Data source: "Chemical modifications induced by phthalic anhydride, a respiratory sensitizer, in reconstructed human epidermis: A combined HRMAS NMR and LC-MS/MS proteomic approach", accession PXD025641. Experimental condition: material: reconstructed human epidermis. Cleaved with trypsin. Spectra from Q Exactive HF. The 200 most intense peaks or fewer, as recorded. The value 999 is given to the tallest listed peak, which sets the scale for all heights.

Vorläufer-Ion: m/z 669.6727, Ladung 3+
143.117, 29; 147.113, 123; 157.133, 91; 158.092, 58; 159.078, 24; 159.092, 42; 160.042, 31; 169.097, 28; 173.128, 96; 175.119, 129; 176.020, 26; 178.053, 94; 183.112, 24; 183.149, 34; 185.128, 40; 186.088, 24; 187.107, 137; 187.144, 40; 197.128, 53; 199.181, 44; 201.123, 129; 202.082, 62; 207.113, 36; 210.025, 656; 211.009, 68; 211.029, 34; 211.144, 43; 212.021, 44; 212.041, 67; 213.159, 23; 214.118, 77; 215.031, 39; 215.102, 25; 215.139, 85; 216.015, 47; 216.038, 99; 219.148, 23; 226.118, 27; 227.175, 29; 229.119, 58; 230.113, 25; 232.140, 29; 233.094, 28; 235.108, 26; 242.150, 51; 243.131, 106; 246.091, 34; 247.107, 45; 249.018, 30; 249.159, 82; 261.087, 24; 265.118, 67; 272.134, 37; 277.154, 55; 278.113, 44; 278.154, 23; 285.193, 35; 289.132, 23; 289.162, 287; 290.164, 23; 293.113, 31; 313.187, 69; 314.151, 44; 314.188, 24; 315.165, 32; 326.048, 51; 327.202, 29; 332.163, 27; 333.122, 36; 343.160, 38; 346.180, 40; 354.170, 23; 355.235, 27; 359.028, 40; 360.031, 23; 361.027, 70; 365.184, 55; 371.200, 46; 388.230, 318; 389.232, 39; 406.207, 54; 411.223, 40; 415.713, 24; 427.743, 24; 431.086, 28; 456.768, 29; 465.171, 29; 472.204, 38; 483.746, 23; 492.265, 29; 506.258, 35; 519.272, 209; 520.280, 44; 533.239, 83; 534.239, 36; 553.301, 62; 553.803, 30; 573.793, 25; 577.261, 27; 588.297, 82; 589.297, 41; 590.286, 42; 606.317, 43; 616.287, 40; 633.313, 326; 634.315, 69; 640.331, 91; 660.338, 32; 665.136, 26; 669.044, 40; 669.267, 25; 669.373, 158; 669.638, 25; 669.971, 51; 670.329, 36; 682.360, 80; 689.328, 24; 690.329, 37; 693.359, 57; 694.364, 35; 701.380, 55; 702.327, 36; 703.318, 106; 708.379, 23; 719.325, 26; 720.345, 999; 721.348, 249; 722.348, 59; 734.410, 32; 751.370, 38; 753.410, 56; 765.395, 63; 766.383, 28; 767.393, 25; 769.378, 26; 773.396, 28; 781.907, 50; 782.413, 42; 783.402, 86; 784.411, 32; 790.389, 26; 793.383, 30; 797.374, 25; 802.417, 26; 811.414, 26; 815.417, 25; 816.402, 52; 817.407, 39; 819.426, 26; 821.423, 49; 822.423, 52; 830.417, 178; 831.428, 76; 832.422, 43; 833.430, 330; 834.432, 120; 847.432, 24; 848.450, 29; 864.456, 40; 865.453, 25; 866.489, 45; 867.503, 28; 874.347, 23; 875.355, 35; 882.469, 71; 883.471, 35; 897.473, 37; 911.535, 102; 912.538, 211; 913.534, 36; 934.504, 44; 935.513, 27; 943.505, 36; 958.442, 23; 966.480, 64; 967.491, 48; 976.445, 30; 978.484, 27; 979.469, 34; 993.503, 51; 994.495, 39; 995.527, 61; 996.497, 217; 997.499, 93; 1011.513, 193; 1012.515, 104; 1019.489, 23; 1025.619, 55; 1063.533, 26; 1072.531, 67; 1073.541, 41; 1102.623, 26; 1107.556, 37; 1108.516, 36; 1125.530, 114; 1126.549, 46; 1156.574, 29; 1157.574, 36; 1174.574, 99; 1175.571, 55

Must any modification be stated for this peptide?
Nope.

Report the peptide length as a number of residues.
Length: 17 residues.

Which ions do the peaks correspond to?
158.092 (y1-NH3); 173.128 (int TV-CO); 175.119 (y1); 183.112 (int TV-H2O); 201.123 (int TV); 202.082 (int SN); 214.118 (int VGG); 229.119 (int VE); 232.140 (y2); 246.091 (int NM); 247.107 (int YT-H2O); 249.159 (int LY-CO); 261.087 (b2-NH3); 265.118 (int YT); 272.134 (y3-NH3); 277.154 (int LY); 278.113 (b2); 289.162 (y3); 290.164 (y3 iso1); 293.113 (int EY); 315.165 (int LSN); 333.122 (int SNM); 371.200 (y4-NH3); 388.230 (y4); 389.232 (y4 iso1); 406.207 (b3); 506.258 (b8 2+); 519.272 (y5); 520.280 (y5 iso1); 616.287 (y6-NH3); 633.313 (y6); 634.315 (y6 iso1); 682.360 (b5); 702.327 (y7-H2O); 703.318 (y7-NH3); 720.345 (y7); 721.348 (y7 iso1); 722.348 (y7 iso2); 765.395 (b6-H2O); 766.383 (b6-NH3); 767.393 (b6-NH3 iso1); 783.402 (b6); 784.411 (b6 iso1); 815.417 (y8-H2O); 816.402 (y8-NH3); 817.407 (y8-NH3 iso1); 833.430 (y8); 834.432 (y8 iso1); 864.456 (b7-H2O); 865.453 (b7-H2O iso1); 882.469 (b7); 883.471 (b7 iso1); 978.484 (y9-H2O); 979.469 (y9-NH3); 993.503 (b8-H2O); 996.497 (y9); 997.499 (y9 iso1); 1011.513 (b8); 1012.515 (b8 iso1); 1108.516 (y10-NH3); 1125.530 (y10); 1156.574 (b9-H2O); 1157.574 (b9-H2O iso1); 1174.574 (b9); 1175.571 (b9 iso1)

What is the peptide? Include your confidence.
{"YNKLYTVEYLSNMVGGR": "confident, 99%"}

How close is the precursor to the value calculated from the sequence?
Error in ppm: +1.6 (calculated m/z 669.6717).

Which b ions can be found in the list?
b2, b3, b5, b6, b7, b8 and b9.

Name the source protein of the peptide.
Bleomycin hydrolase (BLMH, Q13867), residues 280 to 296.